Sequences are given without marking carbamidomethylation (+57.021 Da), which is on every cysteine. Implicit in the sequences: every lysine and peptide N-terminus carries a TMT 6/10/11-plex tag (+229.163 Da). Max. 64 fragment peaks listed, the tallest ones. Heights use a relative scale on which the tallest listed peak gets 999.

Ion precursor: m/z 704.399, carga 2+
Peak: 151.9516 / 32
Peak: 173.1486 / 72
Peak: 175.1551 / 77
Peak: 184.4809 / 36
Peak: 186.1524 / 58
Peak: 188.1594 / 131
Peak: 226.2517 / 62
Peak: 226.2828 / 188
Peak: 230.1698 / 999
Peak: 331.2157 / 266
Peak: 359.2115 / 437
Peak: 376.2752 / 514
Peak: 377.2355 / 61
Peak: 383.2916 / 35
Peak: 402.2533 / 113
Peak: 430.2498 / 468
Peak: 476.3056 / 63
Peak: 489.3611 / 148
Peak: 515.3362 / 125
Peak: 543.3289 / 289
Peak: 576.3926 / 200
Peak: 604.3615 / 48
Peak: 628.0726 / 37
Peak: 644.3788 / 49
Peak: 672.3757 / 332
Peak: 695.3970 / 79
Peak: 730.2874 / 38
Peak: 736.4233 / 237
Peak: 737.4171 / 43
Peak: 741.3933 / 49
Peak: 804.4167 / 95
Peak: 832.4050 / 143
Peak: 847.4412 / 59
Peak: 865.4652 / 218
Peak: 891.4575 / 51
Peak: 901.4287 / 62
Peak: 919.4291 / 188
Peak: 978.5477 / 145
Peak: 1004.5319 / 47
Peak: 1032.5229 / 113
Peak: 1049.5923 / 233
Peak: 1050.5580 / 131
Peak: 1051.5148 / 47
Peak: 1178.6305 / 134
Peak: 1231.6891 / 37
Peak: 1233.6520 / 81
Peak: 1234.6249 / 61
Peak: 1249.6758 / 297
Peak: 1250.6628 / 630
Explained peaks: cleaved tag at 230.1698; y1 at 376.2752; b2 at 430.2498; b1 at 359.2115; b4 at 672.3757; b3 at 543.3289; a1 at 331.2157; y4 at 736.4233; y7 at 1049.5923; y5 at 865.4652; y3 at 576.3926; b6 at 919.4291; y2 at 489.3611; y6 at 978.5477; b5 at 832.4050; a3 at 515.3362; a2 at 402.2533; b7 at 1032.5229; a5 at 804.4167; prec-H2O^2 at 695.3970; b6-H2O at 901.4287; a4 at 644.3788; a7 at 1004.5319
First choice: EALECSLK
Estimated probability: 99%
Close rivals: none
Molecular formula: C55[13C]8H108N12[15N]2O19S
Theoretical neutral mass: 1406.7845 Da
Share of listed intensity explained: 68%
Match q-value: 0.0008
Protein's organism: Homo sapiens
Precursor neutral mass: 1406.783 Da
Order not fixed by the main ion series: none

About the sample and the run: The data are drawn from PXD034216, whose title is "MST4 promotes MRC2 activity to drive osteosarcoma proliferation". The biological source of the sample is Homo sapiens. Experimental condition: strain: SaOS-2; material: osteosarcoma cells; tmt mix: MST4 overexpression and empty vector control, three replicates each. Enzymatic digestion was performed using trypsin. The mass spectrometer used was Orbitrap Fusion, with HCD as the fragmentation method.